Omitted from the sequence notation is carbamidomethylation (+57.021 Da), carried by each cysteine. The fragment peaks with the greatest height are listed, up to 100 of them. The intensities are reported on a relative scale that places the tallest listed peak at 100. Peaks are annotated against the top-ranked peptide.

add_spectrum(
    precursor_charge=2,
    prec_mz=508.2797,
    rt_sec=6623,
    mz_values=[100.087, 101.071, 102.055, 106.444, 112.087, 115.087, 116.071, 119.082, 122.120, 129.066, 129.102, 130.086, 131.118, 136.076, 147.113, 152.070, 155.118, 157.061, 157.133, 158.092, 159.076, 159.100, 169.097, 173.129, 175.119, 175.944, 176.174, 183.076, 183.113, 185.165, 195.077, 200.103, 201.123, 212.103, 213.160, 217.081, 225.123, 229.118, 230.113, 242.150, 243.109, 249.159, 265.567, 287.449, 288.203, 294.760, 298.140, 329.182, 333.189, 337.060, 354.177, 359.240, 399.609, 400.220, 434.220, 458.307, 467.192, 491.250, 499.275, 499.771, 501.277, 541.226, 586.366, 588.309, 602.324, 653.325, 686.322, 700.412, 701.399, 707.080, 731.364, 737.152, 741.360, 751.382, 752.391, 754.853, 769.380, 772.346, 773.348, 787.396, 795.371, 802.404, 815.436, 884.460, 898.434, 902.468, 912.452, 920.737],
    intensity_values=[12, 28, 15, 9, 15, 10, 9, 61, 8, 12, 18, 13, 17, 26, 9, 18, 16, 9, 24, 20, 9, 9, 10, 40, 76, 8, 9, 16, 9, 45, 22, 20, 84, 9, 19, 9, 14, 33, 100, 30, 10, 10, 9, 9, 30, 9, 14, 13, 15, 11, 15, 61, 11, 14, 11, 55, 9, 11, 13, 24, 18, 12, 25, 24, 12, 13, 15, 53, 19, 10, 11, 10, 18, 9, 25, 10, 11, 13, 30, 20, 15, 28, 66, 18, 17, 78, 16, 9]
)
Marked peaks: 175.119 (y1), 288.203 (y2), 359.240 (y3), 458.307 (y4), 586.366 (y5), 700.412 (y6), 815.436 (y7), 902.468 (y8), 201.123 (b2), 158.092 (y1-NH3), 884.460 (y8-H2O), 183.113 (b2-H2O), 298.140 (b3-H2O), 541.226 (b5-NH3), 173.129 (a2), 499.275 (prec-H2O^2), 499.771 (prec-NH3^2), 101.071 (Q immonium), 112.087 (R-NH3 immonium)
Candidates, best first:
* LSDNQVALR - 99%
Modified residues: none
Elemental formula: C42H74N14O15
Precursor mass error: -0.9 ppm
Bonds covered: 8 of 8
Protein match: Major antigen (Bma-lfi-1.2, A0A4E9EQ38)
Protein positions: 517-525
Species: Brugia malayi
Neutral mass: 1014.545 Da
Stretches of unproven order: none

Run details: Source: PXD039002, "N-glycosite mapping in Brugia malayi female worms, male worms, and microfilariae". The origin of the sample is Brugia malayi. Sample details: material: whole worms; time: adult male; treatment: PNGase F deglycosylation in 18O water; extract: total tryptic peptides (no enrichment). The peptides result from digestion with trypsin. Note that the instrument was Q Exactive.